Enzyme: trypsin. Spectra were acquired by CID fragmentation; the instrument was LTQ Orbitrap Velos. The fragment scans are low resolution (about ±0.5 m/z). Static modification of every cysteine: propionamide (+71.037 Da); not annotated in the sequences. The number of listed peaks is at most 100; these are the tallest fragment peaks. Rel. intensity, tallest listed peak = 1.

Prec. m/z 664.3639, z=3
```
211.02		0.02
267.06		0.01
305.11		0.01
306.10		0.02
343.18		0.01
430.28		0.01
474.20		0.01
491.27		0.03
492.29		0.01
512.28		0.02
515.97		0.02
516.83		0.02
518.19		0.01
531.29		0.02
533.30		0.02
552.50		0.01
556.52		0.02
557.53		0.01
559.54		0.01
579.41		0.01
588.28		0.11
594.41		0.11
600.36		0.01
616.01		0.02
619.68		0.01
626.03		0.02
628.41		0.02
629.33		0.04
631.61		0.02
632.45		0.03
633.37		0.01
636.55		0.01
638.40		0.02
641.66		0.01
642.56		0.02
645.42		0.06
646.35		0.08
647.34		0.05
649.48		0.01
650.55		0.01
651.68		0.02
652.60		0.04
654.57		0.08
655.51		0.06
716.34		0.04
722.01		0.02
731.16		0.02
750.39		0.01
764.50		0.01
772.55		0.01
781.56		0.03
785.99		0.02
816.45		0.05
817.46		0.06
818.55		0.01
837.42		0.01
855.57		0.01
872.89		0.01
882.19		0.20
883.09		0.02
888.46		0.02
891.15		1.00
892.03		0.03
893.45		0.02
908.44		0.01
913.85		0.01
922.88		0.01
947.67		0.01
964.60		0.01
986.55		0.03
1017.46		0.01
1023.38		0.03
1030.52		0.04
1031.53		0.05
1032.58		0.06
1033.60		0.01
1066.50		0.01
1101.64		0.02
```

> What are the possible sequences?
PLPLKPNVDEATANTPSVK - secure, 99%

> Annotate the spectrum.
  211.02 b2
  588.28 b11++ or y17-H2O+++
  594.41 y17+++
  638.40 b12++
  645.42 y6
  646.35 b6
  716.34 y7
  781.56 b15++
  817.46 y8
  818.55 y8 isotope
  882.19 y17-H2O++
  888.46 y9
  891.15 y17++

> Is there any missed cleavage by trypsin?
It has none.